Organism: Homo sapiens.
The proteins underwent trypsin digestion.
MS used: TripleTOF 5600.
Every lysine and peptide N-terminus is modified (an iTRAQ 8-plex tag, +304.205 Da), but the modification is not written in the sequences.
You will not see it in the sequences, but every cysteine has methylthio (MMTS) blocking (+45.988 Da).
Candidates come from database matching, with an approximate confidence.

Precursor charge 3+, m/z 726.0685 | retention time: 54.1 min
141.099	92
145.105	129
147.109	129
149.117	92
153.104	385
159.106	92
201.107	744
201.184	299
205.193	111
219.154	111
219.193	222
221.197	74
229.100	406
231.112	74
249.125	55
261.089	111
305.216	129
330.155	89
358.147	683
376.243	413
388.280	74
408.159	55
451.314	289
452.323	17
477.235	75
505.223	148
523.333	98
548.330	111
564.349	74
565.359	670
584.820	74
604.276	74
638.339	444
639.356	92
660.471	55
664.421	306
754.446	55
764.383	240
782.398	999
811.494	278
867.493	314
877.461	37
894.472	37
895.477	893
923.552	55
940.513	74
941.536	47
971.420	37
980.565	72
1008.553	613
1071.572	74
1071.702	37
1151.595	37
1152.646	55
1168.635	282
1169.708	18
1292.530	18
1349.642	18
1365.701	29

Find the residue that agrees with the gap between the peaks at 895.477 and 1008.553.
The difference is 113.076, which corresponds to leucine or isoleucine (L/I), residue mass 113.084.

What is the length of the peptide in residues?
It contains 14 residues.

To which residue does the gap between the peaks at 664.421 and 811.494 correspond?
Gap: 147.073 | Match: phenylalanine (F) | Residue mass: 147.068

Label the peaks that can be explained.
b5 at 782.398 | b6 at 895.477 | y2 at 565.359 | b7 at 1008.553 | b3 at 638.339 | b1 at 376.243 | int PM at 229.100 | y3 at 664.421 | y1 at 451.314 | y7 at 1168.635 | y4 at 811.494 | b5-H2O at 764.383 | int ME at 261.089 | y2-NH3 at 548.330 | y7^2 at 584.820 | int PMEFV at 604.276 | y6 at 1071.572 | a7 at 980.565 | int MEF at 408.159 | b6-H2O at 877.461 | y7-NH3 at 1151.595 | b10 at 1365.701

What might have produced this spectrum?
AFDSGIIPMEFVNK - confident

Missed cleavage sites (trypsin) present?
None present.

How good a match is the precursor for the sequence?
The computed m/z is 726.0693; the error is therefore -1.0 ppm.

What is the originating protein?
ATP-citrate synthase (ACLY, P53396), residues 949 to 962.